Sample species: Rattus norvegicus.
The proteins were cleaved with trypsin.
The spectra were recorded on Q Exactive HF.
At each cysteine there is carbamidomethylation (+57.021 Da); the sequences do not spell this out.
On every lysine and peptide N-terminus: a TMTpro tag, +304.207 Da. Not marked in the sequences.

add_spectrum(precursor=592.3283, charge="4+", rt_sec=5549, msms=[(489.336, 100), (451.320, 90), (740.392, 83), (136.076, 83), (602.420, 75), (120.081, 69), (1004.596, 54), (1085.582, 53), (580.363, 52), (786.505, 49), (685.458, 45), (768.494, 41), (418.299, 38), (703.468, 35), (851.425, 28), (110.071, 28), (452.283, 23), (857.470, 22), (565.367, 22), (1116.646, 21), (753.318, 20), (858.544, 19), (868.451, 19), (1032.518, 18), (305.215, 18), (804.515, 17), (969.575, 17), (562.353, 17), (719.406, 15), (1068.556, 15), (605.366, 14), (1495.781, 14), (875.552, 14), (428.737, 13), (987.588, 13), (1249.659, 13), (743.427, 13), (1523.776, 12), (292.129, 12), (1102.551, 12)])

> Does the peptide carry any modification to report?
No, none.

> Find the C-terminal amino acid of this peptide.
Lysine, symbol K.

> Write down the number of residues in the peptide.
15 amino acid residues.

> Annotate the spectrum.
451.320 -> y1 | 580.363 -> y2 | 740.392 -> y3 | 868.451 -> y4 | 1102.551 -> y6 | 418.299 -> b1 | 489.336 -> b2 | 602.420 -> b3 | 703.468 -> b4 | 804.515 -> b5 | 875.552 -> b6 | 1004.596 -> b7 | 562.353 -> y2-H2O | 851.425 -> y4-NH3 | 685.458 -> b4-H2O | 786.505 -> b5-H2O | 292.129 -> internal YQ | 120.081 -> F immonium | 136.076 -> Y immonium | 305.215 -> tag ion

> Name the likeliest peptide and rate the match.
LALTTAEFLAYQCEK
Conf.: firm, 99%

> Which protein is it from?
V-type proton ATPase subunit B, brain isoform (Atp6v1b2, P62815), residues 277 to 291 (not unique: other genes encoding it, 2).

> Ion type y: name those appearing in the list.
y1, y2, y3, y4 and y6.